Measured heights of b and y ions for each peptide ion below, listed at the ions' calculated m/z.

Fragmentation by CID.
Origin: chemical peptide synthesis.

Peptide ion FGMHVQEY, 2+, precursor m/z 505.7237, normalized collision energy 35
mass_to_charge:182.081 | I:55 | ann:y1
mass_to_charge:205.097 | I:3 | ann:b2
mass_to_charge:311.124 | I:11 | ann:y2
mass_to_charge:336.138 | I:2 | ann:b3
mass_to_charge:338.158 | I:1 | ann:y5^2
mass_to_charge:350.665 | I:5 | ann:b6^2
mass_to_charge:415.187 | I:57 | ann:b7^2
mass_to_charge:432.189 | I:2 | ann:y7^2
mass_to_charge:439.182 | I:10 | ann:y3
mass_to_charge:473.197 | I:13 | ann:b4
mass_to_charge:538.251 | I:4 | ann:y4
mass_to_charge:572.265 | I:21 | ann:b5
mass_to_charge:675.310 | I:3 | ann:y5
mass_to_charge:700.324 | I:72 | ann:b6
mass_to_charge:806.350 | I:4 | ann:y6
mass_to_charge:829.366 | I:100 | ann:b7
mass_to_charge:863.372 | I:5 | ann:y7

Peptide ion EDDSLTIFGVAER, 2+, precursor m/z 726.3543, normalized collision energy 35
mass_to_charge:304.162 | I:7 | ann:y2
mass_to_charge:360.104 | I:3 | ann:b3
mass_to_charge:375.199 | I:30 | ann:y3
mass_to_charge:447.136 | I:2 | ann:b4
mass_to_charge:474.267 | I:10 | ann:y4
mass_to_charge:531.289 | I:57 | ann:y5
mass_to_charge:546.806 | I:1 | ann:y10^2
mass_to_charge:560.220 | I:13 | ann:b5
mass_to_charge:604.320 | I:4 | ann:y11^2
mass_to_charge:661.268 | I:10 | ann:b6
mass_to_charge:678.357 | I:100 | ann:y6
mass_to_charge:774.352 | I:19 | ann:b7
mass_to_charge:791.441 | I:36 | ann:y7
mass_to_charge:892.489 | I:61 | ann:y8
mass_to_charge:921.420 | I:16 | ann:b8
mass_to_charge:978.441 | I:5 | ann:b9
mass_to_charge:1005.573 | I:9 | ann:y9
mass_to_charge:1077.510 | I:15 | ann:b10
mass_to_charge:1092.605 | I:5 | ann:y10
mass_to_charge:1148.547 | I:5 | ann:b11
mass_to_charge:1207.632 | I:3 | ann:y11
mass_to_charge:1277.590 | I:3 | ann:b12

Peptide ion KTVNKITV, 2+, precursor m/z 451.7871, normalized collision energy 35
mass_to_charge:219.134 | I:18 | ann:y2
mass_to_charge:230.150 | I:2 | ann:b2
mass_to_charge:329.218 | I:3 | ann:b3
mass_to_charge:332.218 | I:1 | ann:y3
mass_to_charge:337.216 | I:2 | ann:y6^2
mass_to_charge:342.724 | I:3 | ann:b6^2
mass_to_charge:393.248 | I:38 | ann:b7^2
mass_to_charge:443.261 | I:100 | ann:b4
mass_to_charge:460.313 | I:2 | ann:y4
mass_to_charge:571.356 | I:6 | ann:b5
mass_to_charge:574.356 | I:5 | ann:y5
mass_to_charge:673.424 | I:12 | ann:y6
mass_to_charge:684.440 | I:17 | ann:b6
mass_to_charge:774.472 | I:31 | ann:y7
mass_to_charge:785.488 | I:4 | ann:b7

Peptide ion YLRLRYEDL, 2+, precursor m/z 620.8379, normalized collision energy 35
mass_to_charge:351.724 | I:5 | ann:b5^2
mass_to_charge:433.256 | I:4 | ann:b3
mass_to_charge:497.777 | I:16 | ann:b7^2
mass_to_charge:539.235 | I:2 | ann:y4
mass_to_charge:546.340 | I:7 | ann:b4
mass_to_charge:555.291 | I:100 | ann:b8^2
mass_to_charge:695.336 | I:1 | ann:y5
mass_to_charge:808.420 | I:4 | ann:y6

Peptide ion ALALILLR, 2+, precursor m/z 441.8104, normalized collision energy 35
mass_to_charge:175.119 | I:8 | ann:y1
mass_to_charge:185.128 | I:38 | ann:b2
mass_to_charge:256.166 | I:23 | ann:b3
mass_to_charge:288.203 | I:34 | ann:y2
mass_to_charge:314.231 | I:2 | ann:y5^2
mass_to_charge:349.750 | I:11 | ann:y6^2
mass_to_charge:369.250 | I:45 | ann:b4
mass_to_charge:401.287 | I:56 | ann:y3
mass_to_charge:406.292 | I:4 | ann:y7^2
mass_to_charge:482.334 | I:41 | ann:b5
mass_to_charge:514.371 | I:71 | ann:y4
mass_to_charge:595.418 | I:31 | ann:b6
mass_to_charge:627.455 | I:32 | ann:y5
mass_to_charge:698.492 | I:100 | ann:y6
mass_to_charge:708.502 | I:13 | ann:b7

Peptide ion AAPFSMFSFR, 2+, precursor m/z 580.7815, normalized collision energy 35
mass_to_charge:322.187 | I:2 | ann:y2
mass_to_charge:409.219 | I:2 | ann:y3
mass_to_charge:509.744 | I:100 | ann:y8^2
mass_to_charge:556.288 | I:3 | ann:y4
mass_to_charge:605.275 | I:1 | ann:b6
mass_to_charge:687.328 | I:1 | ann:y5
mass_to_charge:752.344 | I:1 | ann:b7
mass_to_charge:774.360 | I:3 | ann:y6
mass_to_charge:839.376 | I:1 | ann:b8
mass_to_charge:1018.482 | I:2 | ann:y8

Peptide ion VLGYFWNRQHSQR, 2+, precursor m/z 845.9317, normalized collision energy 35
mass_to_charge:270.181 | I:14 | ann:b3
mass_to_charge:303.178 | I:27 | ann:y2
mass_to_charge:390.210 | I:41 | ann:y3
mass_to_charge:406.218 | I:9 | ann:y6^2
mass_to_charge:433.245 | I:14 | ann:b4
mass_to_charge:463.239 | I:14 | ann:y7^2
mass_to_charge:518.772 | I:5 | ann:b8^2
mass_to_charge:527.268 | I:91 | ann:y4
mass_to_charge:556.279 | I:23 | ann:y8^2
mass_to_charge:580.313 | I:14 | ann:b5
mass_to_charge:629.813 | I:45 | ann:y9^2
mass_to_charge:651.331 | I:23 | ann:b10^2
mass_to_charge:655.327 | I:100 | ann:y5
mass_to_charge:694.847 | I:36 | ann:b11^2
mass_to_charge:711.345 | I:27 | ann:y10^2
mass_to_charge:739.855 | I:64 | ann:y11^2
mass_to_charge:758.876 | I:86 | ann:b12^2
mass_to_charge:766.392 | I:32 | ann:b6
mass_to_charge:796.397 | I:32 | ann:y12^2
mass_to_charge:811.428 | I:32 | ann:y6
mass_to_charge:880.435 | I:9 | ann:b7
mass_to_charge:925.471 | I:9 | ann:y7
mass_to_charge:1036.536 | I:77 | ann:b8
mass_to_charge:1111.550 | I:9 | ann:y8
mass_to_charge:1164.595 | I:55 | ann:b9
mass_to_charge:1258.619 | I:9 | ann:y9
mass_to_charge:1301.654 | I:73 | ann:b10
mass_to_charge:1388.686 | I:27 | ann:b11
mass_to_charge:1516.744 | I:86 | ann:b12

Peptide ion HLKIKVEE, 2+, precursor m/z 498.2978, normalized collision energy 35
mass_to_charge:148.060 | I:1 | ann:y1
mass_to_charge:251.150 | I:72 | ann:b2
mass_to_charge:277.103 | I:4 | ann:y2
mass_to_charge:310.716 | I:5 | ann:b5^2
mass_to_charge:360.250 | I:6 | ann:b6^2
mass_to_charge:376.171 | I:5 | ann:y3
mass_to_charge:379.245 | I:5 | ann:b3
mass_to_charge:424.771 | I:94 | ann:b7^2
mass_to_charge:429.768 | I:11 | ann:y7^2
mass_to_charge:492.329 | I:3 | ann:b4
mass_to_charge:504.266 | I:5 | ann:y4
mass_to_charge:617.350 | I:24 | ann:y5
mass_to_charge:620.424 | I:9 | ann:b5
mass_to_charge:719.493 | I:14 | ann:b6
mass_to_charge:745.445 | I:100 | ann:y6
mass_to_charge:848.535 | I:3 | ann:b7
mass_to_charge:858.529 | I:26 | ann:y7

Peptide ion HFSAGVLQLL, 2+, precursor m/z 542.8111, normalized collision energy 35
mass_to_charge:245.186 | I:8 | ann:y2
mass_to_charge:356.692 | I:3 | ann:b7^2
mass_to_charge:373.245 | I:6 | ann:y3
mass_to_charge:420.722 | I:6 | ann:b8^2
mass_to_charge:443.204 | I:1 | ann:b4
mass_to_charge:477.264 | I:100 | ann:b9^2
mass_to_charge:486.329 | I:15 | ann:y4
mass_to_charge:500.225 | I:2 | ann:b5
mass_to_charge:599.294 | I:14 | ann:b6
mass_to_charge:712.378 | I:7 | ann:b7
mass_to_charge:713.456 | I:3 | ann:y7
mass_to_charge:840.436 | I:20 | ann:b8
mass_to_charge:953.520 | I:3 | ann:b9

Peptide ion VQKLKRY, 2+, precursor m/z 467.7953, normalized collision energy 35
mass_to_charge:182.081 | I:4 | ann:y1
mass_to_charge:228.134 | I:35 | ann:b2
mass_to_charge:338.182 | I:20 | ann:y2
mass_to_charge:354.232 | I:42 | ann:y5^2
mass_to_charge:356.229 | I:7 | ann:b3
mass_to_charge:377.258 | I:21 | ann:b6^2
mass_to_charge:418.261 | I:19 | ann:y6^2
mass_to_charge:579.361 | I:55 | ann:y4
mass_to_charge:597.408 | I:3 | ann:b5
mass_to_charge:707.456 | I:100 | ann:y5
mass_to_charge:753.509 | I:1 | ann:b6
mass_to_charge:835.515 | I:2 | ann:y6